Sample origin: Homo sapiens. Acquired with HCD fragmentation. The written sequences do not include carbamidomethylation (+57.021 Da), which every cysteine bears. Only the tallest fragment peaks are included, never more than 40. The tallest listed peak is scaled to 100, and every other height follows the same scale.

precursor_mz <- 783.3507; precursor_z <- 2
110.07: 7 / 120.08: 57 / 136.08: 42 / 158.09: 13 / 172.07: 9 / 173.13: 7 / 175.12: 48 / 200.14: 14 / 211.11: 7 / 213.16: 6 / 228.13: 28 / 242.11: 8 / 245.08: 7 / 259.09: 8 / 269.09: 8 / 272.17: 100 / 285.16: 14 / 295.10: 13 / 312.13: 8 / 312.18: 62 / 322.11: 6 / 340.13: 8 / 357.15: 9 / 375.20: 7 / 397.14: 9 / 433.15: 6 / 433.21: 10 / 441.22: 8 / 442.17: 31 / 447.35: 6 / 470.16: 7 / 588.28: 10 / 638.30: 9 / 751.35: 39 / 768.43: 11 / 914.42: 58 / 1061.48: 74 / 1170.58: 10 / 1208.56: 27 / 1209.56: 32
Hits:
* GNNAFFYYFEHR at M+1 [90%]
Modified residues: none
Calculated mass: 1563.6895 Da
Explained intensity: 61%
Bond coverage: 9 of 11
Protein: Cholinesterase (BCHE, P06276)
Residues: 441-452
Protein's organism: Homo sapiens
Precursor neutral mass: 1564.687 Da (M+1 peak)
Order taken from the database: G1-N2, N3-A4
Interpreted peaks:
110.07 imm. H
120.08 imm. F
136.08 imm. Y
158.09 y1-NH3
172.07 b2
175.12 y1
269.09 b3-NH3
312.18 y2
340.13 b4-NH3
357.15 b4
441.22 y3
588.28 y4
751.35 y5
914.42 y6
1061.48 y7
1208.56 y8
1209.56 y8 M+1